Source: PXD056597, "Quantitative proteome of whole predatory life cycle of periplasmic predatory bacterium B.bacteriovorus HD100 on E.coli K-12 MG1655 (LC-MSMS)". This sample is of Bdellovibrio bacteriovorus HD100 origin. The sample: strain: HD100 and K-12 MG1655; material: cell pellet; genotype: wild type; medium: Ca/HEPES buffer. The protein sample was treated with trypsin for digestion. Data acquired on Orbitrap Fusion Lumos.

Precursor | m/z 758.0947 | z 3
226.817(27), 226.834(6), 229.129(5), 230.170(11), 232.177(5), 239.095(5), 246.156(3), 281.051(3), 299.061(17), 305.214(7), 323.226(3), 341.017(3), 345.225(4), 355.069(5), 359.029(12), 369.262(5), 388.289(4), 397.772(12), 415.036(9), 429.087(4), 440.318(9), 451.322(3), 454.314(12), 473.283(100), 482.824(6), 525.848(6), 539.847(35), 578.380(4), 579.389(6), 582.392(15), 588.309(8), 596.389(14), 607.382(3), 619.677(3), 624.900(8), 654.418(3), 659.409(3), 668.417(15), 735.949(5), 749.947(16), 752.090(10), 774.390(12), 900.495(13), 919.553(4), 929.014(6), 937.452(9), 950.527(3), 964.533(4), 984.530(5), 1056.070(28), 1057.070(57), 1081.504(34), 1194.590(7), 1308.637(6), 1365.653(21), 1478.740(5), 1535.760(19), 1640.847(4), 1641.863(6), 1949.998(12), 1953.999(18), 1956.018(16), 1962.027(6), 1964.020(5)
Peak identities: y2 246.156; y3 345.225; y5 473.283; y6 588.309; y7 774.390; y8 937.452; y10 1081.504; y11 1194.590; y12 1308.637; y13 1365.653; y14 1478.740; y15 1535.760; b1^2 369.262; b2^2 397.772; b3^2 454.314; b4^2 482.824; b5^2 539.847; b6^2 596.389; b7^2 624.900; b8^2 668.417; b9^2 749.947; b11^2 900.495; b12^2 929.014; b13^2 964.533; y2-17 229.129; b8-18^2 659.409; prec-18^3 752.090; whole tag 305.214
Top candidate: [TMTpro]-K[TMTpro]GIGNIGSYWDGAVAR
Assignment confidence: 0.99
PTMs: a TMTpro tag on the N-terminus and a TMTpro tag on K1
Elemental formula: C90[13C]14H164N24[15N]4O28
Monoisotopic mass: 2271.2621 Da
Cleavages seen: 14 of 15
Organism: Bdellovibrio bacteriovorus